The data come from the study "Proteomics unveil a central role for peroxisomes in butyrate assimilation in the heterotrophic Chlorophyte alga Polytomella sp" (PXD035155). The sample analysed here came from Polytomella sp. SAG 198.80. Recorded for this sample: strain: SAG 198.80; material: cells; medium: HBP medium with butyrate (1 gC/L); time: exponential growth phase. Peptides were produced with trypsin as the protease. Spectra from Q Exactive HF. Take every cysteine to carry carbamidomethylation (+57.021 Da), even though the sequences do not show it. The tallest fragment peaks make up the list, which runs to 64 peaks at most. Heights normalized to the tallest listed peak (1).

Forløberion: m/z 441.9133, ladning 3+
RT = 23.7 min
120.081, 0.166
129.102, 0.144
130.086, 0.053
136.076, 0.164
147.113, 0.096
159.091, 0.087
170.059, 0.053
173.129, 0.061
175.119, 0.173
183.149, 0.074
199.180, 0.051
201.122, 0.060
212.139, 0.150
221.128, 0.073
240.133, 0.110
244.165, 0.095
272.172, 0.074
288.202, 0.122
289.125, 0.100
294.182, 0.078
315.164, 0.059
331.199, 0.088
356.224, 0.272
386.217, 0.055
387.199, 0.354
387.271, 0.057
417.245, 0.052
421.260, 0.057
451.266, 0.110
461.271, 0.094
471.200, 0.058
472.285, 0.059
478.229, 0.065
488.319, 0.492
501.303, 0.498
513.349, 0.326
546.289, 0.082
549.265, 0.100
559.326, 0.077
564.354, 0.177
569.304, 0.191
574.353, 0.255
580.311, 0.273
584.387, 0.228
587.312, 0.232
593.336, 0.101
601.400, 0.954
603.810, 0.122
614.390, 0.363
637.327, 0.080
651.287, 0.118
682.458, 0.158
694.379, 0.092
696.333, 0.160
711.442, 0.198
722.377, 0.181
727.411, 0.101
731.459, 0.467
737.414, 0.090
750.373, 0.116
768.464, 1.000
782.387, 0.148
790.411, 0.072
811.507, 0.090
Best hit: RTELSYLNSLK
Probability correct: 0.99
Modifications: none
Chemical formula: C58H98N16O19
Calculated monoisotopic mass: 1322.7194 Da
Backbone bonds with an ion: 5 of 10
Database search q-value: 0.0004
Observed mass: 1322.718 Da
Residues whose order the peaks leave open: R1-E3, L4-S5, N8-L10
What each peak is: {"147.11": "y1", "461.27": "y4", "574.35": "y5", "737.41": "y6", "387.20": "b3", "587.31": "b5", "750.37": "b6", "129.10": "y1-H2O", "130.09": "y1-NH3", "569.30": "b5-H2O", "580.31": "b10-H2O^2+", "722.38": "a6", "136.08": "immonium Y"}